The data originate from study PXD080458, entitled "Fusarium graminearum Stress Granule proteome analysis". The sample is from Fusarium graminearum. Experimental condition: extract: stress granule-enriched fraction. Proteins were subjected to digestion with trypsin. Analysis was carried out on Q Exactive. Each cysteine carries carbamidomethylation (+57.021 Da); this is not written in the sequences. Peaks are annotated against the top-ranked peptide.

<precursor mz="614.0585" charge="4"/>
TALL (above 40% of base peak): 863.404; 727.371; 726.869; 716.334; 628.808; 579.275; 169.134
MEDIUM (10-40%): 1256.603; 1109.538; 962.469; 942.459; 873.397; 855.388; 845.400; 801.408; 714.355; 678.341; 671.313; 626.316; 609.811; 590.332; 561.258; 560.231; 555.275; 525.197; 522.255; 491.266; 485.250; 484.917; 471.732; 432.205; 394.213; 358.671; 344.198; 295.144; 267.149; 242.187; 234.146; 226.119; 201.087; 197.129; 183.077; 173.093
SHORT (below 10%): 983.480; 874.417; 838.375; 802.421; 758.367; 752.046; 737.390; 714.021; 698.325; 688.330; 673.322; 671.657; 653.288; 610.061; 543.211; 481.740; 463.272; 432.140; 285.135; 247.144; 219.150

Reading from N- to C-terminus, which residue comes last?
Lysine (K).

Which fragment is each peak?
* 579.275 = y7
* 863.404 = y9
* 169.134 = internal PV-CO
* 716.334 = y8
* 727.371 = y14^2 isotope
* 726.869 = y14^2
* 628.808 = y12^2
* 197.129 = internal PV
* 855.388 = b8-H2O
* 358.671 = y8^2
* 344.198 = internal PVF
* 1256.603 = y12
* 201.087 = b2
* 295.144 = internal FF
* 962.469 = y10
* 1109.538 = y11
* 173.093 = a2
* 873.397 = b8
* 555.275 = y11^2
* 491.266 = internal PVFF
* 678.341 = y13^2
* 522.255 = y6
* 714.355 = y20^3 isotope
* 242.187 = internal LK
* 234.146 = y2
* 485.250 = y14^3 isotope
* 394.213 = internal VFF
* 845.400 = y9-H2O
* 626.316 = b6-H2O
* 432.205 = y9^2
* 183.077 = b2-H2O
* 267.149 = internal FF-CO
* 590.332 = internal PVFFV
* 484.917 = y14^3
* 481.740 = y10^2
* 983.480 = b9-H2O
* 698.325 = y8-H2O
* 219.150 = internal VF-CO
* 247.144 = internal VF
* 758.367 = b7
* 714.021 = y20^3
* 432.140 = internal SDND
* 285.135 = internal FH

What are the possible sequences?
#1 EALKSDNDKPVFFVFHGGSGSSK (prob. 0.99)

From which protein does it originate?
Fructose-bisphosphate aldolase (FUG_LOCUS55383, A0A2H3FZY5, Gibberella zeae), residues 251 to 273.

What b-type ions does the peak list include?
b2, b7 and b8.